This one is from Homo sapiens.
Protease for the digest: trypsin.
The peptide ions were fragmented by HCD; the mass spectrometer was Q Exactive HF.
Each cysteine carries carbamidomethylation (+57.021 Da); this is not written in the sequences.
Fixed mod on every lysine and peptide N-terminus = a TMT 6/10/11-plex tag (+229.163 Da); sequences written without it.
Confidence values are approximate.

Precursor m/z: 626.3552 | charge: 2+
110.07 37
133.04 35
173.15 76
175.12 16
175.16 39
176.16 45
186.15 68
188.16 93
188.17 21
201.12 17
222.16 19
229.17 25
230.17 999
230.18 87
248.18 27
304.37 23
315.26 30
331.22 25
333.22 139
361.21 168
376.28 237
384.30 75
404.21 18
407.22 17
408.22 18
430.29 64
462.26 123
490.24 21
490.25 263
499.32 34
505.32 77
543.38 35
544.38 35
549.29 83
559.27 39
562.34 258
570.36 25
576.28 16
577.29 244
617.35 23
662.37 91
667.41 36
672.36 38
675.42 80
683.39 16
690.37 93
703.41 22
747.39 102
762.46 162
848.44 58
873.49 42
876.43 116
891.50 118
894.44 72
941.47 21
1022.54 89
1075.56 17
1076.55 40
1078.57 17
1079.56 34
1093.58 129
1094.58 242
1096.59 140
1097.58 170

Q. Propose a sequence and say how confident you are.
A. MESLGEK (almost certain, 99%)

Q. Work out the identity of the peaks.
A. 201.12 internal-SL; 230.17 intact tag; 333.22 a1; 361.21 b1; 376.28 y1; 462.26 a2; 490.25 b2; 505.32 y2; 549.29 a3; 559.27 b3-H2O; 562.34 y3; 577.29 b3; 617.35 parent-H2O++; 662.37 a4; 672.36 b4-H2O; 675.42 y4; 690.37 b4; 747.39 b5; 762.46 y5; 848.44 a6; 873.49 y6-H2O; 876.43 b6; 891.50 y6

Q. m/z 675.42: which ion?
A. The peak at m/z 675.42 belongs to y4, i.e. the last 4 residues (LGEK), charge 1+.

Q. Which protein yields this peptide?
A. Isoform 3 of Glutaminase kidney isoform, mitochondrial (GLS, O94925-3), residues 591 to 597.

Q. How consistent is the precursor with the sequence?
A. With a calculated m/z of 626.3546, the error comes to +1.0 ppm.

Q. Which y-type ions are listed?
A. y1, y2, y3, y4, y5 and y6.